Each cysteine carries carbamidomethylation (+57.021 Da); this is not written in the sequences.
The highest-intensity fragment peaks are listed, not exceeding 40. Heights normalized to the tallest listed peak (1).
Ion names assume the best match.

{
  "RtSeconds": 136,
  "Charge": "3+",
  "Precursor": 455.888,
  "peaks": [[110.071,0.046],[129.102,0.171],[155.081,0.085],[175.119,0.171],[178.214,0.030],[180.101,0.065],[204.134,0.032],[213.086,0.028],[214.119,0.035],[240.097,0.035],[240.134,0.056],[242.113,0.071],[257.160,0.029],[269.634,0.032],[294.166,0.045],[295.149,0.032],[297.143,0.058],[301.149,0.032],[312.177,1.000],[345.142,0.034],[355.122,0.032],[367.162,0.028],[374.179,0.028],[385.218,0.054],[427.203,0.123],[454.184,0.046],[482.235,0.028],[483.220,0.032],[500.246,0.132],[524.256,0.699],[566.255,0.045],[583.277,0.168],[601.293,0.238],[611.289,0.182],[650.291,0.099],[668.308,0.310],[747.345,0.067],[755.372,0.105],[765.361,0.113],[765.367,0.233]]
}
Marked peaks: 110.07 is imm(H), 155.08 is int. PG, 175.12 is y1, 213.09 is int. PD, 240.13 is b2-17, 242.11 is b4-17^2, 257.16 is b2, 294.17 is y2-18, 295.15 is y2-17, 297.14 is y5-18^2, 301.15 is b5^2, 312.18 is y2, 345.14 is int. QDT, 374.18 is y7-18^2, 385.22 is b3, 427.20 is y3, 482.24 is b4-18, 483.22 is b4-17, 500.25 is b4, 524.26 is y4, 583.28 is b5-18, 601.29 is b5, 611.29 is y5, 668.31 is y6, 747.35 is y7-18, 755.37 is b7, 765.37 is y7
Candidate sequences: {"KQQDTPGSPDHR": "99%"}
Modified residues: none; Chemical formula: C55H88N20O21; Matched intensity: 84%; Cleavages seen: 10 of 11; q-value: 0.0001; Precursor neutral mass: 1364.642 Da; Residues the ladder does not order: K1-Q2

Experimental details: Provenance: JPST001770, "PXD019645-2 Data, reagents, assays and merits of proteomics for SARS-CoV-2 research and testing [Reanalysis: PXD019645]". The proteins were cleaved with trypsin. MS/MS acquired on Orbitrap Fusion Lumos.